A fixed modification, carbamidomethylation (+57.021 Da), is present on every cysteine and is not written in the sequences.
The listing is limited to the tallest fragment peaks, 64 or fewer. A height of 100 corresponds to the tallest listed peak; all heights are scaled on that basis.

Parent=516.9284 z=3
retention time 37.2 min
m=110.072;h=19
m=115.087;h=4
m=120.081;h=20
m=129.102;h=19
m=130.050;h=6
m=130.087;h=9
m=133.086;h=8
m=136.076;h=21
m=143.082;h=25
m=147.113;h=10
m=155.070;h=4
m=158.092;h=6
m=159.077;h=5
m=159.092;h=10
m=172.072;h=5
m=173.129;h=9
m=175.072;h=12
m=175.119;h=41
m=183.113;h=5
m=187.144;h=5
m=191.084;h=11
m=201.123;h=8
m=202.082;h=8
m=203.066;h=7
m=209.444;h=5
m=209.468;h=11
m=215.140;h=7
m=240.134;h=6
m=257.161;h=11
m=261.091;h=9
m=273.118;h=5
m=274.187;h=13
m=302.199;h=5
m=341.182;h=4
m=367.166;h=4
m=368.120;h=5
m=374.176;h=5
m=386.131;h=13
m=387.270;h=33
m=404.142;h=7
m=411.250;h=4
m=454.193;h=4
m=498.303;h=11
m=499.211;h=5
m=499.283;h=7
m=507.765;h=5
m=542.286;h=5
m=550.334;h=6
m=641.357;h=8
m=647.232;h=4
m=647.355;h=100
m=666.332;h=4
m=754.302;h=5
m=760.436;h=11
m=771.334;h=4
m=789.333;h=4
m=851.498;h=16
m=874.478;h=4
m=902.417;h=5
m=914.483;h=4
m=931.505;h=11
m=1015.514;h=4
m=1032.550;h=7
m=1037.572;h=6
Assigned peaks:
175.119 → y1
274.187 → y2
387.270 → y3
647.355 → y5
760.436 → y6
874.478 → y7
931.505 → y8
1032.550 → y9
203.066 → b2
404.142 → b4
789.333 → b8
902.417 → b9
158.092 → y1-NH3
257.161 → y2-NH3
498.303 → y4-H2O
499.283 → y4-NH3
914.483 → y8-NH3
1015.514 → y9-NH3
507.765 → y9-H2O++
386.131 → b4-H2O
499.211 → b5-H2O
771.334 → b8-H2O
175.072 → a2
159.077 → internal TG
172.072 → internal GN
173.129 → internal SL-CO
183.113 → internal SL-H2O
187.144 → internal LT-CO
201.123 → internal SL
202.082 → internal SN
215.140 → internal LT
261.091 → internal ME
273.118 → internal TGN
374.176 → internal IME
Candidates:
1. DSNSLTGNIMEIVR (near certain, 99%)
Chemical formula: C63H109N19O24S | Calculated monoisotopic mass: 1547.7614 Da | Error: +1.3 ppm | Matched intensity: 59% | Cleavages seen: 10 of 13 | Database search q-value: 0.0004

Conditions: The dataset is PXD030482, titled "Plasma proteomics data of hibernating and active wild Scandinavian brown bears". The sample derives from Ursus arctos arctos. Recorded for this sample: material: blood plasma (EDTA); extract: 50K MWCO filter permeate. Enzymatic digestion was performed using trypsin. How were the spectra acquired? On Q Exactive HF, using HCD.